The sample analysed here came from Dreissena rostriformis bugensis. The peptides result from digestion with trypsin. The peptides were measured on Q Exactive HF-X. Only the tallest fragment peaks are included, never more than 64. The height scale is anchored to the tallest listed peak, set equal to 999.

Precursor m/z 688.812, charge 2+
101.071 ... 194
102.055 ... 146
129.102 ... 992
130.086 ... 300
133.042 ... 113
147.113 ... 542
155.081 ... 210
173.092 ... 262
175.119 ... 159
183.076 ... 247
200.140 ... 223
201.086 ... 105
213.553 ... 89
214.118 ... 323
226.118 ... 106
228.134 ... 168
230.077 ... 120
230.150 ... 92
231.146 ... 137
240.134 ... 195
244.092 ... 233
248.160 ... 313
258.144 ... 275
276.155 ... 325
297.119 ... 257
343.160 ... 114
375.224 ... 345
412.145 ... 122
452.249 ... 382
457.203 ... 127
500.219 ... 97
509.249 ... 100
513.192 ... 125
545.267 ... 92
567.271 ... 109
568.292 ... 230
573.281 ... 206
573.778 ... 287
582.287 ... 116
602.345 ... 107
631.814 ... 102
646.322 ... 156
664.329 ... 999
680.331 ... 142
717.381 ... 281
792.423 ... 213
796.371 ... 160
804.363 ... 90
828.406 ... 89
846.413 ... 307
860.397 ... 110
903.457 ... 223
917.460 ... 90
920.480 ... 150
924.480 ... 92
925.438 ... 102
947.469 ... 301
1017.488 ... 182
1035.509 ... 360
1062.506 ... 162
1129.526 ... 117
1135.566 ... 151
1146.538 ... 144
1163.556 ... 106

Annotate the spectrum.
147.113 is y1 +K | 276.155 is y2 +E | 375.224 is y3 +V | 602.345 is y5 +QV | 717.381 is y6 +D | 846.413 is y7 +E | 947.469 is y8 +T | 1062.506 is y9 +D | 201.086 is b2 +EA | 129.102 is y1-H2O | 130.086 is y1-NH3 | 258.144 is y2-H2O | 828.406 is y7-H2O | 183.076 is b2-H2O | 297.119 is b3-H2O | 412.145 is b4-H2O | 513.192 is b5-H2O | 102.055 is a1 | 173.092 is a2 | 343.160 is internal DQV | 101.071 is Q immonium

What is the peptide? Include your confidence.
EANDTEDQVVEK
Reliability: 99%
Also possible: none found
Probable co-eluting peptide: GGVQDQKPDGFTK (2+), giving 214.118 is b3 | 248.160 is y2 | 452.249 is y4 | 457.203 is b5 | 664.329 is y6 | 792.423 is y7 | 920.480 is y8 | 925.438 is b9 | 1035.509 is y9 | 1129.526 is b11